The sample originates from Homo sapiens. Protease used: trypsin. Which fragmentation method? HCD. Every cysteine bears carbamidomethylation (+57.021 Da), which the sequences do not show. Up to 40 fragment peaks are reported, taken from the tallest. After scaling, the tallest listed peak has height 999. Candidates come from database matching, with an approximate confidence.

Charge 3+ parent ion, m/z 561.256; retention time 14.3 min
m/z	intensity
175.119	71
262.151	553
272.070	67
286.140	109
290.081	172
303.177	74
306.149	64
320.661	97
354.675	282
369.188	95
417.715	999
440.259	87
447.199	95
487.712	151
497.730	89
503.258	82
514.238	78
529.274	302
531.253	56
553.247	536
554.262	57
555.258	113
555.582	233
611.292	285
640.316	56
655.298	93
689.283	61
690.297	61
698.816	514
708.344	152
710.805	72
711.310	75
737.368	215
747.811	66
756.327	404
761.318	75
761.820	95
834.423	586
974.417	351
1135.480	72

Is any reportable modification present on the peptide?
Yep: acetylation on the N-terminus.

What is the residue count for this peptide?
It has 14 residues.

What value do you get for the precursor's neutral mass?
M = (m/z − 1.00728) × 3 = 1680.746 Da.

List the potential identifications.
[Acetyl]-KDSSDRENPPHDSR [99%]

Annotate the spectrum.
175.119 y1; 262.151 y2; 286.140 b2; 306.149 y5 2+; 354.675 y6 2+; 447.199 internal PPHD; 487.712 b8 2+; 514.238 y4; 555.258 prec-H2O 3+; 555.582 prec-NH3 3+; 611.292 y5; 655.298 y11 2+; 690.297 y12-NH3 2+; 698.816 y12 2+; 708.344 y6; 710.805 b12 2+; 711.310 b12 2+ iso1; 747.811 y13-NH3 2+; 756.327 y13 2+; 974.417 b8
Likely also present: ECPPHAEQR/2 at m/z 562.25, with 290.081 b2; 303.177 y2; 503.258 y4; 640.316 y5; 737.368 y6; 834.423 y7